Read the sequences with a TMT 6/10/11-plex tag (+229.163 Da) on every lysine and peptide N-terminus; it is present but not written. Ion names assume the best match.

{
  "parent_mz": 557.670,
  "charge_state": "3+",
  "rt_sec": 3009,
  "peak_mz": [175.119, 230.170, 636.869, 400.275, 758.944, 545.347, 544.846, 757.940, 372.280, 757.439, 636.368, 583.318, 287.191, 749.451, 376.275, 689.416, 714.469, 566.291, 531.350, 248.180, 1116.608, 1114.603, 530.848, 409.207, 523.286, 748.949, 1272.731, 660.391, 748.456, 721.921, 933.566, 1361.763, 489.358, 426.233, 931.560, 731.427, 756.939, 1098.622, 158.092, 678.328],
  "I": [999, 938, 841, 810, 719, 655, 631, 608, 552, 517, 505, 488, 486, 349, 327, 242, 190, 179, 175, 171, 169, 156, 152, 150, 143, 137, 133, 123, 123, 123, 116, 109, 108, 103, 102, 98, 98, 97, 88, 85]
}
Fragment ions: 175.119 (y1 +R), 583.318 (y5), 636.368 (y9^2), 287.191 (b1 +G), 400.275 (b2 +I), 660.391 (b4 +PY), 731.427 (b5 +A), 544.846 (b6^2 +K), 748.949 (b10^2), 158.092 (y1-NH3), 566.291 (y5-NH3), 372.280 (a2), 409.207 (PPVD internal), 689.416 (PYAK internal), 230.170 (tag ion), 545.347 (b6^2 M+1)
Candidates:
* GIPYAKPPVDR [almost certain]
Molecular formula: C72[13C]8H129N17[15N]2O19
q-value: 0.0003
Precursor neutral mass: 1669.988 Da

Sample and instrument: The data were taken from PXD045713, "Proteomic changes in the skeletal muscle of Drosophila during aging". This sample is of Drosophila melanogaster origin. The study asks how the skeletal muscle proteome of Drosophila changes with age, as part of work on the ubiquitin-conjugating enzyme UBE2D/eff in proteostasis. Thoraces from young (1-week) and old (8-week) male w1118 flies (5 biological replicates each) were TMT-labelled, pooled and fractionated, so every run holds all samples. Experimental condition: run type: fraction series; strain: w1118; material: thorax (skeletal muscle), male; mixed conditions: age 1 week and 8 weeks; fraction: 3. Digestion: trypsin. Note that the data were acquired on Orbitrap Fusion with HCD fragmentation.